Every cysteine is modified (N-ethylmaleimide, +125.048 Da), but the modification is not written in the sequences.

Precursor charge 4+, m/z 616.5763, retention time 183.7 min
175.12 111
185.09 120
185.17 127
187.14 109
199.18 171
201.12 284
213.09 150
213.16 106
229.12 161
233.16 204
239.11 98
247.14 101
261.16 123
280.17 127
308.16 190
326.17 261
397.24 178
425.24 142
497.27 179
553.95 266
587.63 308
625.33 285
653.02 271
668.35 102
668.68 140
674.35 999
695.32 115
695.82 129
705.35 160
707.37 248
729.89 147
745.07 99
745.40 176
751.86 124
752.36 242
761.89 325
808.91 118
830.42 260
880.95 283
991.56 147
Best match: ETLVFLTHLDSVDTDRIM(ox)TLK
Estimated confidence: 90%
PTMs: oxidation on M18
Precursor error: +1.4 ppm
Cleavages seen: 9 of 20
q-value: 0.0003
From protein: Exportin-1 (emb, Q9TVM2)
Location: 451-471
Protein's organism: Drosophila melanogaster
Observed mass: 2462.276 Da
Assigned peaks:
674.35	y_17^3+
761.89	y_13^2+
587.63	y_15^3+
625.33	y_16^3+
201.12	internal LD-CO
880.95	y_15^2+
553.95	y_14^3+
326.17	b_3-H2O
830.42	y_14^2+
707.37	y_18^3+
233.16	internal FL-CO
497.27	y_8^2+
745.40	y_19^3+ isotope
229.12	internal LD
705.35	y_12^2+
213.09	b_2-H2O
729.89	y_13-CH4SO^2+
425.24	b_4-H2O
185.17	internal LV-CO
261.16	internal FL
213.16	internal LV
247.14	internal VF
745.07	y_19^3+
239.11	internal TH

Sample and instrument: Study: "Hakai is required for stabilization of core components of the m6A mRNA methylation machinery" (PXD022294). Organism of origin: Drosophila melanogaster. Experimental condition: strain: S2R+; material: cells; genotype: control knockdown (lacZ dsRNA). The enzyme used for digestion was trypsin. Acquisition: HCD on Q Exactive Plus.